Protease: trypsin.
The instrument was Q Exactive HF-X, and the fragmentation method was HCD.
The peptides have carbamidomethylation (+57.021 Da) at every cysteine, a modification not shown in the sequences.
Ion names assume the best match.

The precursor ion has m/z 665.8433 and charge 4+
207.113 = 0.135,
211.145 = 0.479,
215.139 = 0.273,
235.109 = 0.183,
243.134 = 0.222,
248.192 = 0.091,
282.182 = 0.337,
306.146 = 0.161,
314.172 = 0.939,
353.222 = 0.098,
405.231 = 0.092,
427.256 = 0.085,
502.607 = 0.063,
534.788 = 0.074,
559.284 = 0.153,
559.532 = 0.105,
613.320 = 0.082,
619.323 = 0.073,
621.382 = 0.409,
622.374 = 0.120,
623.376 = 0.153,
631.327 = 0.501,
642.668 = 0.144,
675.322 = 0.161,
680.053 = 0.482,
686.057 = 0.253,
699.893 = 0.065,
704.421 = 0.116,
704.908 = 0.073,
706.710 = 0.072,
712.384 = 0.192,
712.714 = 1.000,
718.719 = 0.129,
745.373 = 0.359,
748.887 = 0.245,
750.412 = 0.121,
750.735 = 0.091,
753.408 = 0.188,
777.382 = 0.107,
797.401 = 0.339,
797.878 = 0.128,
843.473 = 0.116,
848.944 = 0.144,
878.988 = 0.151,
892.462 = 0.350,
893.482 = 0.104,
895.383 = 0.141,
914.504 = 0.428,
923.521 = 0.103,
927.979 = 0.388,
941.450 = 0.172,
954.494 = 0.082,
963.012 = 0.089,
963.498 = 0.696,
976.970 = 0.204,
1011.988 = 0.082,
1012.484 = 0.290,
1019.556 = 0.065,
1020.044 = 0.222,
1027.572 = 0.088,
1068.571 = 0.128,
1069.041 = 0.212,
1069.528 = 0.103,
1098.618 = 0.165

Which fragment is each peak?
y3 at 405.23, y5 at 631.33, y7 at 895.38, y12++ at 797.88, y15++ at 941.45, y16++ at 976.97, y17++ at 1012.48, y17+++ at 675.32, y18++ at 1069.04, y19+++ at 745.37, b3 at 314.17, b4 at 427.26, y5-H2O at 613.32, y7-H3PO4 at 797.40, y12-H3PO4++ at 748.89, y14-H3PO4++ at 848.94, y15-H3PO4++ at 892.46, y16-H3PO4++ at 927.98, y17-H3PO4++ at 963.50, y18-H3PO4++ at 1020.04, y19-H3PO4++ at 1068.57, int. LP at 211.15, int. LE-CO at 215.14, int. LE at 243.13, int. PLA at 282.18, int. PLAA at 353.22

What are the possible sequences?
* ALELPLAASSIPR(+6)PR(+6)T(ph)PS(ph)PESHR(+6) | high, 99%

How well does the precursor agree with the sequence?
The calculated m/z equals 665.8418; accordingly, the error equals +2.2 ppm.

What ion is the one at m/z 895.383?
The peak at m/z 895.383 is the ion y7, which here means the last 7 residues (PSPESHR), charge 1+.

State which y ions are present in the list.
y3, y5, y7, y12, y15, y16, y17, y18 and y19.

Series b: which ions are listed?
b3 and b4.